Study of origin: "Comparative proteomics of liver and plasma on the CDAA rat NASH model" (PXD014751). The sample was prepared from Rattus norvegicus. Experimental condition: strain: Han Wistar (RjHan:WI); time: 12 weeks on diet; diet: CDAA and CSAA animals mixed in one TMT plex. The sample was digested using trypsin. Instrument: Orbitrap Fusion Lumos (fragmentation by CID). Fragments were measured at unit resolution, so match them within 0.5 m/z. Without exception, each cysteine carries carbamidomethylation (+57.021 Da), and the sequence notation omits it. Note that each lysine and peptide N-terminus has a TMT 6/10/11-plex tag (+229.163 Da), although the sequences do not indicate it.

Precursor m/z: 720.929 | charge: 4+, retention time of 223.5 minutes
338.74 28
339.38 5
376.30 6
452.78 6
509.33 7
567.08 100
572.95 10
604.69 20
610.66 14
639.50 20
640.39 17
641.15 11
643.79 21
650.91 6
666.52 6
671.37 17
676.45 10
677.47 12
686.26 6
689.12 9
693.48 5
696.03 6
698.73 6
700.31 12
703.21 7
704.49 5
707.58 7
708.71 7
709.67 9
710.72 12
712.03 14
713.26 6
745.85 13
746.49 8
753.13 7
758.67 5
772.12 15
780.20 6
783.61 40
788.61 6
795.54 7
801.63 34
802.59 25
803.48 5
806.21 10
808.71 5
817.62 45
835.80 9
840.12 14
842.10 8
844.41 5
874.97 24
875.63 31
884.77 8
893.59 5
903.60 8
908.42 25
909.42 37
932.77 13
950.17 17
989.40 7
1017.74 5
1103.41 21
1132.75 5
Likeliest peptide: FKLGLDFPNLPYLIDGSRK (0.99)
Calculated mass: 2879.6882 Da | Share of listed intensity explained: 35% | Cleavages seen: 7 of 18 | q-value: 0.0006 | Precursor neutral mass: 2879.687 Da | Residues the ladder does not order: F1-D6, P11-D15, G16-R18
Matched peaks:
- y4(2+), 338.74
- y1, 376.30
- b6(2+), 567.08
- y9(2+), 639.50
- y4, 676.45
- b8(2+), 689.12
- y10(2+), 696.03
- b9(2+), 745.85
- y11(2+), 753.13
- y12(2+), 801.63
- y18(3+) or b18(3+), 835.80
- b11-H2O(2+), 842.10
- y13(2+), 874.97
- b12(2+) or y14(2+), 932.77
- b15(2+), 1103.41
- b6, 1132.75